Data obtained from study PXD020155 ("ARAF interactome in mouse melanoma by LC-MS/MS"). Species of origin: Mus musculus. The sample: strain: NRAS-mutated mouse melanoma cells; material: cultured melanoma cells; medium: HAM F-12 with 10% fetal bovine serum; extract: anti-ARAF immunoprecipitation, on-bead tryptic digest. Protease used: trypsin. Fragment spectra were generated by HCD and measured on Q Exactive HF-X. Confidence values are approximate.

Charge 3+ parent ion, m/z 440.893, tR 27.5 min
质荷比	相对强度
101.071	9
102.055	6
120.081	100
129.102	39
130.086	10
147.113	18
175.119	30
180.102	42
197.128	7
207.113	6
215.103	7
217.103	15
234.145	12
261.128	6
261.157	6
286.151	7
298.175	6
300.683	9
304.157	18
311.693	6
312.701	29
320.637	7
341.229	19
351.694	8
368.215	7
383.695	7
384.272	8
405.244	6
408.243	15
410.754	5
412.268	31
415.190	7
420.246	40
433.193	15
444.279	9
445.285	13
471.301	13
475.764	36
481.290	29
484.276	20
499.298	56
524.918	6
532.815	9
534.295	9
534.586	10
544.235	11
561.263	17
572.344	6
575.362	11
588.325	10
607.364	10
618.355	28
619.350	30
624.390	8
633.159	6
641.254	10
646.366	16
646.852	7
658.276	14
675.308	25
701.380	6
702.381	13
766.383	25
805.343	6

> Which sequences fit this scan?
RALASFNQEER
ID confidence: 0.99
Alternative assignments: none

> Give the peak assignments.
m/z 101.071: Imm-Q
m/z 102.055: Imm-E
m/z 120.081: Imm-F
m/z 175.119: y1+
m/z 217.103: y3++
m/z 286.151: y2-H2O+
m/z 304.157: y2+
m/z 341.229: b3+
m/z 384.272: a4+
m/z 412.268: b4+
m/z 415.190: y3-H2O+
m/z 471.301: a5+
m/z 481.290: b5-H2O+
m/z 499.298: b5+
m/z 544.235: y4-NH3+
m/z 561.263: y4+
m/z 646.366: b6+
m/z 658.276: y5-NH3+
m/z 675.308: y5+
m/z 805.343: y6-NH3+

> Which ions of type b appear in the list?
b3, b4, b5 and b6.

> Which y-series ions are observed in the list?
y1, y2, y3, y4 and y5.

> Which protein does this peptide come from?
NKAP-like protein (Nkapl, Q5SZT7), residues 360 to 370; it is shared, with other genes numbering 1.